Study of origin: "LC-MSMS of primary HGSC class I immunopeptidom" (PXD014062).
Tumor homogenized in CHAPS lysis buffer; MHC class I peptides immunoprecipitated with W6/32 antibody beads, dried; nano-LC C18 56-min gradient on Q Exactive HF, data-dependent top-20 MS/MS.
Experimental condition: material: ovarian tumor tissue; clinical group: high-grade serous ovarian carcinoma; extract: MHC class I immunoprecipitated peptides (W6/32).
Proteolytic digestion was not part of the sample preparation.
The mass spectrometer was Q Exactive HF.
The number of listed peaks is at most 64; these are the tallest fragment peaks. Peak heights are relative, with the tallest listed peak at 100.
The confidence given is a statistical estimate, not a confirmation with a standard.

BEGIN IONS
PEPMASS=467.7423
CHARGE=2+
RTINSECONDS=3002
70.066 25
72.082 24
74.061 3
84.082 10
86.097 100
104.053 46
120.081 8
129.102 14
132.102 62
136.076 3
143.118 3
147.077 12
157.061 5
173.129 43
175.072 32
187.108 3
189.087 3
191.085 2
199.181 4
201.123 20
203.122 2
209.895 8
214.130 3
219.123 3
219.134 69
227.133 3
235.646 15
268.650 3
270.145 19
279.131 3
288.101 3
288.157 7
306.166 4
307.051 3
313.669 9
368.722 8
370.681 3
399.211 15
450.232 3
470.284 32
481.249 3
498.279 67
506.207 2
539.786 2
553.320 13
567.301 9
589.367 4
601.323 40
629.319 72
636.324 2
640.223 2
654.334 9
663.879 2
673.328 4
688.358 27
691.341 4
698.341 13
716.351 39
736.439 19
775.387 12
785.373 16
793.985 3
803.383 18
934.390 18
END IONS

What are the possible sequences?
1) GRGQVMSSL, probability 99%

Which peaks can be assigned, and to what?
132.102 = y1, 219.134 = y2, 306.166 = y3, 214.130 = b2, 399.211 = b4, 498.279 = b5, 629.319 = b6, 716.351 = b7, 803.383 = b8, 201.123 = y2-18, 288.157 = y3-18, 481.249 = b5-17, 698.341 = b7-18, 785.373 = b8-18, 470.284 = a5, 601.323 = a6, 688.358 = a7, 775.387 = a8, 147.077 = int. SS-28, 157.061 = int. SS-18, 175.072 = int. SS, 72.082 = Imm-V, 86.097 = Imm-L/I, 104.053 = Imm-M

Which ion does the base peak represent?
The annotation at m/z 86.097 is Imm-L/I, which stands for the immonium ion of leucine or isoleucine.